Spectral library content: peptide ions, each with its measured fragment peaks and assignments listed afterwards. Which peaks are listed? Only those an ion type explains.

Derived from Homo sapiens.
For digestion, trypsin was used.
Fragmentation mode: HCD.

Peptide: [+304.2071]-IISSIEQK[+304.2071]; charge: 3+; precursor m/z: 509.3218
418.299 (1000) (b1)
451.321 (975) (y1)
687.436 (935) (b4-H2O)
705.447 (922) (b4)
531.383 (445) (b2)
579.379 (434) (y2)
618.415 (412) (b3)
600.404 (394) (b3-H2O)
562.352 (383) (y2-NH3)
708.421 (377) (y3)
305.215 (212) (tag ion)
690.411 (191) (y3-H2O)
677.452 (189) (a4)
390.304 (181) (a1)
281.679 (155) (y2-NH3++)
240.098 (147) (int. EQ-H2O)
173.128 (130) (int. IS-CO)
818.530 (118) (b5)
800.520 (109) (b5-H2O)
561.369 (89) (y2-H2O)
790.536 (74) (a5)
947.575 (60) (b6)
243.134 (56) (int. IE)
226.164 (55) (y1++)
215.139 (45) (int. IE-CO)
147.076 (34) (int. SS-CO)
201.123 (32) (int. IS)
503.388 (31) (a2)
157.061 (27) (int. SS-H2O)
590.420 (24) (a3)
183.113 (24) (int. IS-H2O)
258.108 (21) (int. EQ)
346.201 (21) (y3-NH3++)
919.581 (14) (a6)
175.071 (13) (int. SS)
821.504 (13) (y4)
290.194 (13) (y2++)
ID confidence: confident